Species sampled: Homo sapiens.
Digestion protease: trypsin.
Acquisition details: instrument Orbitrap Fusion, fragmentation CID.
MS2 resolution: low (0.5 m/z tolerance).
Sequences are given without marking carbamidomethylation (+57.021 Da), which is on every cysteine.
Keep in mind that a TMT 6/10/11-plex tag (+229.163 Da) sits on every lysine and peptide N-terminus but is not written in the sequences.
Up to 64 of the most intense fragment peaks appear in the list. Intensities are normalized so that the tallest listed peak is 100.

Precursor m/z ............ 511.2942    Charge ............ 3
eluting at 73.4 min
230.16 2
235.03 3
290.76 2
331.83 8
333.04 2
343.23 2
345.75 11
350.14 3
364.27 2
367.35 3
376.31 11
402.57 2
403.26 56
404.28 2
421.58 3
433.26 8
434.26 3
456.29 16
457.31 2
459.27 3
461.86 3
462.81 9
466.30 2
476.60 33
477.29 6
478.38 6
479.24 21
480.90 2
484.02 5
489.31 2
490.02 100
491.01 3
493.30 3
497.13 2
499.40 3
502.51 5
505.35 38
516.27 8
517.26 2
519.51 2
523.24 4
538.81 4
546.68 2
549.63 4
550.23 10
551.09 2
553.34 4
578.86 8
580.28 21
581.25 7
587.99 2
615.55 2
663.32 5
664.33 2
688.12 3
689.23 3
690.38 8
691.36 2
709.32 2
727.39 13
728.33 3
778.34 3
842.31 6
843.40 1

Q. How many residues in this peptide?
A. Residue count: 9.

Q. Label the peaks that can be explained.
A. 376.31 = y1+ +K; 523.24 = y2+ +M(+15.99); 580.28 = y3+ +G; 727.39 = y4+ +F; 842.31 = y5+ +D; 490.02 = y6++ +H; 538.81 = y7++ +P; 343.23 = b1+ +L; 456.29 = b2+ +I; 553.34 = b3+ +P; 690.38 = b4+ +H; 345.75 = b4++; 403.26 = b5++ +D; 476.60 = b6++ +F; 578.86 = b8++ +GM(+15.99); 457.31 = b2+ isotope; 581.25 = y3+ isotope; 691.36 = b4+ isotope; 728.33 = y4+ isotope; 843.40 = y5+ isotope

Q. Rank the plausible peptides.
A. LIPHDFGM(+15.99)K [0.99]

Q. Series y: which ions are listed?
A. y1, y2, y3, y4, y5, y6 and y7.

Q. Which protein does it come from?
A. Poly [ADP-ribose] polymerase 1 (PARP1, P09874), residues 739 to 747.

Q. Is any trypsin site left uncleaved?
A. Zero.